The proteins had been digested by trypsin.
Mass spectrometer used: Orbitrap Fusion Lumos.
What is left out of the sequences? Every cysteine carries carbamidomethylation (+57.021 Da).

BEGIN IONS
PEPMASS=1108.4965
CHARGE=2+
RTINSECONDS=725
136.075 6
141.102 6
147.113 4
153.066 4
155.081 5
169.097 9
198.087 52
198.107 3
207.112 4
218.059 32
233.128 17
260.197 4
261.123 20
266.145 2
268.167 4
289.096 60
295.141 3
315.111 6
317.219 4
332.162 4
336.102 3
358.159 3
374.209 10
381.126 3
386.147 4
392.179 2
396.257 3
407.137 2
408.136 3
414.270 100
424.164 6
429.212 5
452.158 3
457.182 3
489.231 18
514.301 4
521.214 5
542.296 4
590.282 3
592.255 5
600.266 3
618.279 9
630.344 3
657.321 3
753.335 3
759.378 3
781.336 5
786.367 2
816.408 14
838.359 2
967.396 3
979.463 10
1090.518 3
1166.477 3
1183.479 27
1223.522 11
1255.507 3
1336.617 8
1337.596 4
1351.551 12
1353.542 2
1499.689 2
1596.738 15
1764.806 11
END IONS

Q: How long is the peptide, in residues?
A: Residues: 20.

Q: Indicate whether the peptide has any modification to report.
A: None.

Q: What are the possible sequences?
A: GCAYPAPYLDEYGETDPGLK
Conf.: firm, 99%

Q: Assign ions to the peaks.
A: Imm-Y (136.075); int(PA-CO) (141.102); y1 (147.113); int(PG) (155.081); int(PA) (169.097); b2 (218.059); int(YP-CO) (233.128); y2 (260.197); int(YP) (261.123); int(PGL) (268.167); b3 (289.096); y3 (317.219); int(AYP) (332.162); int(LDE) (358.159); int(PYL) (374.209); int(YLD) (392.179); y4-H2O (396.257); int(DEY) (408.136); y4 (414.270); a4 (424.164); int(YPAP) (429.212); b4 (452.158); int(PYLD) (489.231); int(PAPYL) (542.296); int(PYLDE) (618.279); y6 (630.344); int(PAPYLD) (657.321); y7 (759.378); int(PYLDEY) (781.336); y8 (816.408); y9 (979.463); y12 (1336.617); y13 (1499.689); y14 (1596.738); y16 (1764.806)

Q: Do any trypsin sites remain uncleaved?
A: No missed sites.